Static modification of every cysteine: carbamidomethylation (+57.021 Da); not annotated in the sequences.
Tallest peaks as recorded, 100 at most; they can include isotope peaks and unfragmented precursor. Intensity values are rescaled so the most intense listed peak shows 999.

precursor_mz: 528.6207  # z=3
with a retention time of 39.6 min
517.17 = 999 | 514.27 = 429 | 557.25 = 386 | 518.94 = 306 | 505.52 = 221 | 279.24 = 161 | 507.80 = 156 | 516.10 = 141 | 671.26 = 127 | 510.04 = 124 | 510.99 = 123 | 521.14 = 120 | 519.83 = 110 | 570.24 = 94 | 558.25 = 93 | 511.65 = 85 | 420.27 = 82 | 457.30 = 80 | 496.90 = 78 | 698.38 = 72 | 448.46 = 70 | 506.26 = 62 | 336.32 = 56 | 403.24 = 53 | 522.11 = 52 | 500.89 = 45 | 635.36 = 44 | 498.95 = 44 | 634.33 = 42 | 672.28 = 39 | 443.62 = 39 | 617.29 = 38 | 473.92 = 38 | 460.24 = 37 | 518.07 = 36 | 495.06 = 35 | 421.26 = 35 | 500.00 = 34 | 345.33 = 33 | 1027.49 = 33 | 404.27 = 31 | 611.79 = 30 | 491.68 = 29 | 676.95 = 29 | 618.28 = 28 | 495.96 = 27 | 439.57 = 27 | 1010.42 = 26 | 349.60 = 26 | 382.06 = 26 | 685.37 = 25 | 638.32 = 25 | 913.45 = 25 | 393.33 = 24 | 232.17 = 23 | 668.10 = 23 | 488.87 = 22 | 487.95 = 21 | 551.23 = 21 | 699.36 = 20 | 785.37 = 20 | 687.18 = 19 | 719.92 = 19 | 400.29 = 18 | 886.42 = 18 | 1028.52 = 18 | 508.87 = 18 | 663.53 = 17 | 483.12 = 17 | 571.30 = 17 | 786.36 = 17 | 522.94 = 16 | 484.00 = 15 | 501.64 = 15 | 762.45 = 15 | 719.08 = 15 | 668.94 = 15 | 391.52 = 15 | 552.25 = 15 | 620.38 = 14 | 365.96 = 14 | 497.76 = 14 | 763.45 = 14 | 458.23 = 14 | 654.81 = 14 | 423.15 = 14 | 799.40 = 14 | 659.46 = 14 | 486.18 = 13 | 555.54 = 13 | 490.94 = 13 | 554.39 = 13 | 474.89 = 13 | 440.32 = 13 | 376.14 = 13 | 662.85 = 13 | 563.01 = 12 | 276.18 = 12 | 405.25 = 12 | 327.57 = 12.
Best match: KLNTLQTNNPDLGR 99%
Modified residues: none
Annotated peaks:
mz,ion
232.17,y2 +GR
345.33,y3 +L
460.24,y4 +D
557.25,y5 +P
279.24,y5²⁺
671.26,y6 +N
393.33,y7²⁺ +N
443.62,y8²⁺ +T
507.80,y9²⁺ +Q
570.24,b5
698.38,b6 +Q
913.45,b8 +TN
1027.49,b9 +N
514.27,b9²⁺
676.95,b12²⁺ +PDL
505.52,b9-H2O²⁺
457.30,b4 or b8²⁺
558.25,y5 isotope
571.30,b5 isotope
672.28,y6 isotope
699.36,b6 isotope
1028.52,b9 isotope

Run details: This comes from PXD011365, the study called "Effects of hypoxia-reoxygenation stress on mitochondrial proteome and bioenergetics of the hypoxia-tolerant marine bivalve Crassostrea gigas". Material from Magallana gigas was analysed. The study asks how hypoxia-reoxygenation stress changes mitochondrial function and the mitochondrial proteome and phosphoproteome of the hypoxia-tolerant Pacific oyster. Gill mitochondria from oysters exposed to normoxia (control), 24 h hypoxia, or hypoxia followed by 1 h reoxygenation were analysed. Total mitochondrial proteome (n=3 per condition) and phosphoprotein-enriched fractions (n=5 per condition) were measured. Sample details: material: gill mitochondria; extract: phosphoprotein-enriched mitochondrial proteins. Proteolysis was carried out with trypsin. Precursor fragmentation: CID. Low-resolution MS/MS; allow 0.5 m/z on fragment masses.